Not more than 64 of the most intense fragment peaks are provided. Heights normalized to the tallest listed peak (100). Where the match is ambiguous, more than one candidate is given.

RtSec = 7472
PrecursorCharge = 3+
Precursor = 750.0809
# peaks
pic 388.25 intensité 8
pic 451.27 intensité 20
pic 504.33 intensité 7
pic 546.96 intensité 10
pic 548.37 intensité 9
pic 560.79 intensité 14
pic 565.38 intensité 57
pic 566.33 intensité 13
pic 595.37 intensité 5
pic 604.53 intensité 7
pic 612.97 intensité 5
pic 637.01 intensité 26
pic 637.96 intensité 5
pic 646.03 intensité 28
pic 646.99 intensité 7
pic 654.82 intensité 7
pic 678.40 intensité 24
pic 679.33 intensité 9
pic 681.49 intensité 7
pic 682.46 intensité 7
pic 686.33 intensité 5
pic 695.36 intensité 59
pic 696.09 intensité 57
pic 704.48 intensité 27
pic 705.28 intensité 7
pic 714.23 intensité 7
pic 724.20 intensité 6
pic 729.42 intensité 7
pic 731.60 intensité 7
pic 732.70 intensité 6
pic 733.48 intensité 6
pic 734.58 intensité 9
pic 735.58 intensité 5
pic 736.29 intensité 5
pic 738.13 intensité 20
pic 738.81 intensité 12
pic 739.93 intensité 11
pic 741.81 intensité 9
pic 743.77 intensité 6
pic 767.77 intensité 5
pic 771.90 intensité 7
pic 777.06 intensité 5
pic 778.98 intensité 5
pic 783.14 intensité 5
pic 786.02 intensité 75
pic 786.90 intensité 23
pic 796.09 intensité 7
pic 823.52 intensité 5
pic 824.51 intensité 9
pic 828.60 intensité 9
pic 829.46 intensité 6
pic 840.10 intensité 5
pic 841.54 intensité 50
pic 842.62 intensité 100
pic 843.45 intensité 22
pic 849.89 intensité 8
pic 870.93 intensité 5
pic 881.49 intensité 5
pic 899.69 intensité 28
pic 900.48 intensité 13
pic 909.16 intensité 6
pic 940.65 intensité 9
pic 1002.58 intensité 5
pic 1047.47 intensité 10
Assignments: 451.27: y1; 548.37: y2-NH3; 560.79: b7++; 565.38: y2; 566.33: y2 isotope; 604.53: b8++; 646.03: b9-H2O++; 654.82: b9++; 678.40: y3; 679.33: y3 isotope; 695.36: b10-H2O++; 704.48: b10++; 731.60: y10++; 786.02: b11++; 823.52: y4-H2O; 824.51: y4-NH3; 841.54: y4; 842.62: b12++; 899.69: b13++; 940.65: y5
Rank 1: (+304.21)-MDHVYGLSTVYLNK(+304.21), probability 0.99
Precursor mass error: -0.4 ppm; Explained intensity: 57%; Precursor neutral mass: 2247.221 Da; Order not fixed by the main ion series: M1-V4, Y5-L7

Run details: Species of origin: Homo sapiens. Recorded for this sample: strain: HEK293A; material: cells; extract: streptavidin pulldown of biotinylated proteins; multiplexed conditions: Galphaq(Q209L)-TurboID, Galphaq(wild type)-TurboID, TurboID-CaaX control. The protease used was trypsin. How were the spectra acquired? On Orbitrap Fusion, using CID. Fragments were measured at unit resolution, so match them within 0.5 m/z.